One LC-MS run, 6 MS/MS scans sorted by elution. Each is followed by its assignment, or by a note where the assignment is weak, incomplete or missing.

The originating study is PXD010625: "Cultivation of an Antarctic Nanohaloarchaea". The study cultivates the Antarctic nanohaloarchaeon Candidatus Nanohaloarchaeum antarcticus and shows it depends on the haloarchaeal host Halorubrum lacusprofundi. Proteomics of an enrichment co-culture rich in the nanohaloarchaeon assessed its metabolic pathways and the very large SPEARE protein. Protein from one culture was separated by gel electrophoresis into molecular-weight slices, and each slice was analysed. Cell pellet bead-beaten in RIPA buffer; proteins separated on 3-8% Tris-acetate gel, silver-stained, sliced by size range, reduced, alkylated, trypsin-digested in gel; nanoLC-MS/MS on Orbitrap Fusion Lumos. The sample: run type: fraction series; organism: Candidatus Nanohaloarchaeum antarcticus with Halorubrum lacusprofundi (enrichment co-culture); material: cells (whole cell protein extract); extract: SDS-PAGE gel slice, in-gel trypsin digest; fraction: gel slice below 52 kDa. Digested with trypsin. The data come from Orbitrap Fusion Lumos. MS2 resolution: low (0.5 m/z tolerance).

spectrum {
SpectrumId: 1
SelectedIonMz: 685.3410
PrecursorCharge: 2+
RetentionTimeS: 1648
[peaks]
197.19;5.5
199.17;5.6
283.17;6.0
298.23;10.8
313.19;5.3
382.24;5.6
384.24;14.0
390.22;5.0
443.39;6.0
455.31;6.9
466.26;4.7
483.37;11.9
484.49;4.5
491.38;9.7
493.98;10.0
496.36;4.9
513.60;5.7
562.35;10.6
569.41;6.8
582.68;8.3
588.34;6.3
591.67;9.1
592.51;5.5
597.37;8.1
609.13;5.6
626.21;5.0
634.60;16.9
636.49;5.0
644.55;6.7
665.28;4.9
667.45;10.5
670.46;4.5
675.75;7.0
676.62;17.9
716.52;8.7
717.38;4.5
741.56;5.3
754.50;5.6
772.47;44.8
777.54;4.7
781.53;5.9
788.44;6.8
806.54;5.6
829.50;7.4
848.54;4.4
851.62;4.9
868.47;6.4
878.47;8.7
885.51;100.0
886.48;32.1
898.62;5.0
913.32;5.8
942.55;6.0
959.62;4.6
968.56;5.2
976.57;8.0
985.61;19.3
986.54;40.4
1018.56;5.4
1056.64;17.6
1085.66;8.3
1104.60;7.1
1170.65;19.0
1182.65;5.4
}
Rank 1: DAPVTPAEVGDAAR via the M+1 peak
How sure: 99%
Fragment assignments:
mz,ion
443.39,y9++
466.26,b5-H2O+
493.98,y10++
588.34,y6+
591.67,y12++
781.53,b8+
788.44,y8+
868.47,y9-NH3+
885.51,y9+
886.48,y9+ iso1
968.56,y10-H2O+
986.54,y10+
1085.66,y11+
1182.65,y12+

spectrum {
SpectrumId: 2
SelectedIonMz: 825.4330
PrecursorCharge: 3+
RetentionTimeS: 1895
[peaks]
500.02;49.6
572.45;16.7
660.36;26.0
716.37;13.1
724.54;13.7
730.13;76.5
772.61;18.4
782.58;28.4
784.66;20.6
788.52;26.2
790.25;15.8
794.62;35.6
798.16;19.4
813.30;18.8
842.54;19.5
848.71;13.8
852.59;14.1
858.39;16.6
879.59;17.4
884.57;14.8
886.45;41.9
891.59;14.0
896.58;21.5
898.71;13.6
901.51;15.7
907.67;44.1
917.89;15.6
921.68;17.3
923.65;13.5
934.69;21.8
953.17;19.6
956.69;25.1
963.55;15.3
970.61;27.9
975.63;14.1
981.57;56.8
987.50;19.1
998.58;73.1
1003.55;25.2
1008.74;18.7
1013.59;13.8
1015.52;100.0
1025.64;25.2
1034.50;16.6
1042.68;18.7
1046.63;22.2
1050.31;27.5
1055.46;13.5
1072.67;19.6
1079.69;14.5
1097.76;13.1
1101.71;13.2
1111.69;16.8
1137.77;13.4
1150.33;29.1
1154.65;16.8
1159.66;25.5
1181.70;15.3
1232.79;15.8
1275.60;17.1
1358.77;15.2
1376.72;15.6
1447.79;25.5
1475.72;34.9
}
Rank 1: AFRGEVPEEPYTVPIGEAVTRR via the M+1 peak
How sure: 99%
Fragment assignments:
mz,ion
500.02,y9++
660.36,b6+
730.13,y13++
788.52,y7+
794.62,y14++
886.45,b8+
901.51,y8+
907.67,y16++
981.57,y9-NH3+
987.50,a9+
998.58,y9+
1015.52,b9+
1050.31,y19++
1079.69,y10-H2O+
1097.76,y10+
1150.33,b21++
1181.70,y11-NH3+
1275.60,b11+
1376.72,b12+
1475.72,b13+

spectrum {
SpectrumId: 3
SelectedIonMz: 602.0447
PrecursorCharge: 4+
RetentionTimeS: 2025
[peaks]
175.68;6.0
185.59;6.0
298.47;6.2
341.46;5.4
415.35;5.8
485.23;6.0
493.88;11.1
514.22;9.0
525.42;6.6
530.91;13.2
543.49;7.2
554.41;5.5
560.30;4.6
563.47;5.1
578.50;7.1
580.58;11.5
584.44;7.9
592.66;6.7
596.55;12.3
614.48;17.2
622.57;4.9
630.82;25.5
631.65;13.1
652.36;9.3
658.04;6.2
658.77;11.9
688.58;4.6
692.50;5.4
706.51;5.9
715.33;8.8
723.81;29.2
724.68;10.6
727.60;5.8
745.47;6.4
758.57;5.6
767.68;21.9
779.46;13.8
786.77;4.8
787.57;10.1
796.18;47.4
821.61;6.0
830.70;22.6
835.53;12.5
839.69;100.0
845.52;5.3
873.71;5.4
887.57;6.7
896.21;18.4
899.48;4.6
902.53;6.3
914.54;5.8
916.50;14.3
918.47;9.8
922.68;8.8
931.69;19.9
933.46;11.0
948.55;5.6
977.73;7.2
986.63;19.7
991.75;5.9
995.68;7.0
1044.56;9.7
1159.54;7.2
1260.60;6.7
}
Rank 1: TTLVQALSGSWTDQHSEEMKR via the M+1 peak
How sure: 99%
Fragment assignments:
mz,ion
415.35,b4+
543.49,b5+
563.47,y4+
580.58,y9++
596.55,b6-H2O+
614.48,b6+
630.82,y10++
692.50,y5+
723.81,y11++
727.60,b7+
767.68,y12++
779.46,y6+
796.18,y13++
830.70,y14-H2O++
839.69,y14++
896.21,y15++
899.48,y7-NH3+
916.50,y7+
922.68,y16-H2O++
931.69,y16++
995.68,y17++
1044.56,y8+
1159.54,y9+
1260.60,y10+

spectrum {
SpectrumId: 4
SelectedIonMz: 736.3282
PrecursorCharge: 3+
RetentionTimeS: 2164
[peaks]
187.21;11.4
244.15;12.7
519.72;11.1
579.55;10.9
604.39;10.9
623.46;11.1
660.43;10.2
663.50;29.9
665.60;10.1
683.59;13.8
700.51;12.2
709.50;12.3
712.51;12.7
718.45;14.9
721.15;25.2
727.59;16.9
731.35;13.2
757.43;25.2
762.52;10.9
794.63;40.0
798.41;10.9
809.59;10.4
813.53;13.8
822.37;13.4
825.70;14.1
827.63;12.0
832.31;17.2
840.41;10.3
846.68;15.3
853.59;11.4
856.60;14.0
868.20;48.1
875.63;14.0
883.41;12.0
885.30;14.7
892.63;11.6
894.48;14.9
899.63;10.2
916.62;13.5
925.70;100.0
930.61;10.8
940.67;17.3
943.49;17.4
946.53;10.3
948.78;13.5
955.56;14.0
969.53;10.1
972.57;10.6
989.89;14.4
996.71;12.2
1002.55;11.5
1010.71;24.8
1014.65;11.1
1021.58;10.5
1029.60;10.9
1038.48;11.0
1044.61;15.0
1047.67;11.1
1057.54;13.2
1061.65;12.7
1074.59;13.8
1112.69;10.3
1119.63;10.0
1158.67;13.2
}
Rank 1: DAGIDFFDTADVYGDGRSER via the M+1 peak
How sure: 90%
Fragment assignments:
mz,ion
187.21,b2+
244.15,b3+
604.39,y5+
663.50,y12++
721.15,y13++
794.63,y14++
868.20,y15++
925.70,y16++
1010.71,y18++
1038.48,y9+

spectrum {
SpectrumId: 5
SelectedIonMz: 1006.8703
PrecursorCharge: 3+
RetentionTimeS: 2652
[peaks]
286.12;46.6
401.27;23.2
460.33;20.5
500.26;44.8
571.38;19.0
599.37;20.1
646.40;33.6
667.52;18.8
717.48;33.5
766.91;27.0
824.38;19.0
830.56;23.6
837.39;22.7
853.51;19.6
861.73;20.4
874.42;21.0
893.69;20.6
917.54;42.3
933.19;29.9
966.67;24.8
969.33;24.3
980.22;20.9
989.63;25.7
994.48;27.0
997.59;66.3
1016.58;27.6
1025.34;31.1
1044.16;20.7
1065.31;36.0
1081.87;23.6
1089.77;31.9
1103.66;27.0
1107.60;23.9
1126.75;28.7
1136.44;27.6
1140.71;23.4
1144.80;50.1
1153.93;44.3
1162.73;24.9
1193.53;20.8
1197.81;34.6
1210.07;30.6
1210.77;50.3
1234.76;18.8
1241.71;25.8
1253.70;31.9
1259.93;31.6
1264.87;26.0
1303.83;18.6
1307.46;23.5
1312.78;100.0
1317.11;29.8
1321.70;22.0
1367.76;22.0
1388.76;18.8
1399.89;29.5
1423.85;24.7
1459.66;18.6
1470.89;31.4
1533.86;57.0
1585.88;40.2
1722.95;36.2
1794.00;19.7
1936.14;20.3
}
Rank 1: VADVDVLQEIAAAHDASPAQVSLAWLLSK via the M+1 peak
How sure: 99%
Fragment assignments:
mz,ion
286.12,b3+
460.33,y4+
500.26,b5+
571.38,a6+
599.37,b6+
646.40,y5+
717.48,y6+
830.56,y7+
917.54,y8+
933.19,y18++
1016.58,y9+
1025.34,y20++
1089.77,y21++
1126.75,y10-H2O+
1144.80,y10+
1153.93,y22++
1210.07,y23++
1259.93,y24++
1312.78,y12+
1317.11,y25++
1399.89,y13+
1459.66,y28++
1470.89,y14+
1585.88,y15+
1722.95,y16+
1794.00,y17+
1936.14,y19+

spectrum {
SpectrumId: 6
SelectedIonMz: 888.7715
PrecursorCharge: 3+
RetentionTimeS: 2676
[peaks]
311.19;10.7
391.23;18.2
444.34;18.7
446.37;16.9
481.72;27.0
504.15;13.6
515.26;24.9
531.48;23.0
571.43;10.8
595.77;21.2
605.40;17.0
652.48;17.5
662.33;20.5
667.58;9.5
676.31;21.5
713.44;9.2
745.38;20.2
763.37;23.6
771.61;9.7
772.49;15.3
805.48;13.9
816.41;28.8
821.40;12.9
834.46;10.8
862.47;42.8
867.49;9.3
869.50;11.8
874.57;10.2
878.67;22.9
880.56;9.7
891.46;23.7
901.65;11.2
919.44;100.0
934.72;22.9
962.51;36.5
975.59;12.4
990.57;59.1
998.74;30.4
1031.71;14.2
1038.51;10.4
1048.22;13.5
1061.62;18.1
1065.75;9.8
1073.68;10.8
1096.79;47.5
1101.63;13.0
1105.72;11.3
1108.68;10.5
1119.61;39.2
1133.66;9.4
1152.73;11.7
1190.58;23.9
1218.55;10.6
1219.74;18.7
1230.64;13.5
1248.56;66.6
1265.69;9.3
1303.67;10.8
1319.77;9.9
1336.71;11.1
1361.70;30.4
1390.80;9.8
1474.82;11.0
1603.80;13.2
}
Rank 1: (+57.02)-VTADAFTAGAVELIEEAGGEATLSER
How sure: 70%
Alternatives: something unlisted (confidence 30%)
Fragment assignments:
mz,ion
311.19,b3-H2O+
391.23,y3+
444.34,b4+
515.26,b5+
531.48,b11++
605.40,y5+
652.48,b13++
662.33,b6+
676.31,y6+
745.38,b7-H2O+
763.37,b7+
805.48,y7+
816.41,b8-H2O+
834.46,b8+
862.47,y8+
878.67,y17-H2O++
891.46,b9+
919.44,y9+
962.51,b10+
990.57,y10+
1061.62,b11+
1119.61,y11+
1190.58,b12+
1230.64,y12-H2O+
1248.56,y12+
1303.67,b13+
1361.70,y13+
1474.82,y14+
1603.80,y15+